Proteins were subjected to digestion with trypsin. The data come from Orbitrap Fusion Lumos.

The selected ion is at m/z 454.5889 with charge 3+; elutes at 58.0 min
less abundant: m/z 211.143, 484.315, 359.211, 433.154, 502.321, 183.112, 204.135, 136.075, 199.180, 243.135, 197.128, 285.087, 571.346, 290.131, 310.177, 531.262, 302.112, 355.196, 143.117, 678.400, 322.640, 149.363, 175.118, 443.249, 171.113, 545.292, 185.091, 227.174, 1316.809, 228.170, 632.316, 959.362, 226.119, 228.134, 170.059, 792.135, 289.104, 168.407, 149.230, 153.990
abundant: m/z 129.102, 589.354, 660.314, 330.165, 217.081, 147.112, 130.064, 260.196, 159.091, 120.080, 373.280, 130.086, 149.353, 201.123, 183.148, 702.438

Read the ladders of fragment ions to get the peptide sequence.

The precursor at m/z 454.5889 with charge 3+ has a neutral mass of 1360.745 Da.

Reading from the C-terminal end, the y series starts at water plus a proton (19.018):
y1 147.112: +128.094 = K
y2 260.196: +113.084 = L/I
y3 373.280: +113.084 = L/I
y4 502.321: +129.041 = E
y5 589.354: +87.033 = S
y6 702.438: +113.084 = L/I
Last y -> MH+ (whole peptide): 659.31 = residues not identified by this step

The b series goes from the N-terminus, and its starting value is a proton (1.007):
b2 228.170: +227.163 = maybe K + V; order not shown
b3 359.211: +131.041 = M
b4 545.292: +186.081 = W
b5 660.314: +115.022 = D

Partial sequence: <gap 227.163>MWDLSELLK. Mass does not tell L from I, so L stands for either.

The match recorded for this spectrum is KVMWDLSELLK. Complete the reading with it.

Gap 227.163 -> KV (227.163)
The whole peptide comes to 1360.742 Da, against 1360.745 measured.

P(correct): 0.99
Peak identities: y1-H2O 129.102, y5 589.354, b5 660.314, internal-LSE 330.165, y1 147.112, y2 260.196, imm(W) 159.091, y3 373.280, y1-NH3 130.086, y6 702.438, b2-NH3 211.143, y4-H2O 484.315, b3 359.211, internal-MWD 433.154, y4 502.321, y5-H2O 571.346, internal-LSEL 443.249, b4 545.292, b2 228.170, a5 632.316